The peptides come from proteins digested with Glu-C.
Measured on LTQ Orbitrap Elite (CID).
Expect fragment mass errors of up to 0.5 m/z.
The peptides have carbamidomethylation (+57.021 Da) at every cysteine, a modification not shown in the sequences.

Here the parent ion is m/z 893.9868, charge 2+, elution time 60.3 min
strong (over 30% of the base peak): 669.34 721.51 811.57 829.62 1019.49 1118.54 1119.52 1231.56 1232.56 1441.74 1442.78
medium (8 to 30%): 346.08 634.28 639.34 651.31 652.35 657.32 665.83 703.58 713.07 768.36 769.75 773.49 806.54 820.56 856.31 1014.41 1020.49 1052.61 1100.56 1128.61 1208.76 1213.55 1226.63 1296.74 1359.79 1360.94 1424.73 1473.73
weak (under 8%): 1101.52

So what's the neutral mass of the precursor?
Applying (m/z − 1.00728) × 2 yields 1785.959 Da.

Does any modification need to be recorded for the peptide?
Yes. Reportable: acetylation on the N-terminus.

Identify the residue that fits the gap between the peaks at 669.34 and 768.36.
The residue matching the gap of 99.02 is valine (V), residue mass 99.07.

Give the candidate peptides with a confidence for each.
[Acetyl]-SALNKIVKRSSSQPTE
ID confidence: 0.99

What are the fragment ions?
y3 (346.08) | b6-H2O (651.31) | b12^2 (657.32) | b6 (669.34) | b13^2 (721.51) | b7 (768.36) | b15^2 or y15-H2O^2 (820.56) | y15^2 (829.62) | y9 (1019.49) | y9 13C (1020.49) | b9 (1052.61) | y10-H2O (1100.56) | y10 (1118.54) | y10 13C (1119.52) | y11-H2O (1213.55) | b11 (1226.63) | y11 (1231.56) | y11 13C (1232.56) | b12-NH3 (1296.74) | y12 (1359.79) | y12 13C (1360.94) | b13-NH3 (1424.73) | b13 (1441.74) | b13 13C (1442.78) | y13 (1473.73)

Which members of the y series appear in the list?
y3, y9, y10, y11, y12, y13 and y15.